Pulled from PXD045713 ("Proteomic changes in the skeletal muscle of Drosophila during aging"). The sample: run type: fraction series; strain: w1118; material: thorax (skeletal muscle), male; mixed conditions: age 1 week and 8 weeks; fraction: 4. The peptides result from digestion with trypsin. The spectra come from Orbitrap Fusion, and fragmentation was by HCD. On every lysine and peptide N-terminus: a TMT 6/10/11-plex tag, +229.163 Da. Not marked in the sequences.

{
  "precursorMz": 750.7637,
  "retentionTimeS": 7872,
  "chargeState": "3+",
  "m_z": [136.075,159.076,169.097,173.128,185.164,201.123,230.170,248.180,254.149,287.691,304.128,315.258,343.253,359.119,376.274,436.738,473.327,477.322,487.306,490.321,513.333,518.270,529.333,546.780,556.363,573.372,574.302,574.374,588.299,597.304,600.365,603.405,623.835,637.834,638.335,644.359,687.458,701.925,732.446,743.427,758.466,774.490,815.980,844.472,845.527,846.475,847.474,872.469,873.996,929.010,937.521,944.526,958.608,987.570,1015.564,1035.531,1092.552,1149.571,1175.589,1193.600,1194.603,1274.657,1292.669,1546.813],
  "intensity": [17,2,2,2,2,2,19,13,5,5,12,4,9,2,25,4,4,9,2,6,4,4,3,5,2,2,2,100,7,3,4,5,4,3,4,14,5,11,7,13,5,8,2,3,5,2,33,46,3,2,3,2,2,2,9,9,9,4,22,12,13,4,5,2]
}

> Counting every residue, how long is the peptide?
A total of 16 residues.

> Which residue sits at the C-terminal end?
Lysine, symbol K.

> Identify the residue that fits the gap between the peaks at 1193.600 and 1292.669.
Gap 99.069: valine (V), residue mass 99.068.

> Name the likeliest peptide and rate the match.
IWDVEYGTVIASIPTK [almost certain, 99%]

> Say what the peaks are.
574.374,y3
872.469,b5
376.274,y1
1175.589,b8-H2O
230.170,cleaved tag
136.075,imm(Y)
644.359,b3
743.427,b4
1194.603,b8 13C
1193.600,b8
477.322,y2
1035.531,b6
1092.552,b7
343.253,b1
774.490,y5
845.527,y6
287.691,y3++
1292.669,b9
687.458,y4
1274.657,b9-H2O
315.258,a1
844.472,a5
529.333,b2
556.363,y3-H2O
958.608,y7
173.128,internal TV-CO
159.076,internal GT
201.123,internal TV

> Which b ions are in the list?
b1, b2, b3, b4, b5, b6, b7, b8 and b9.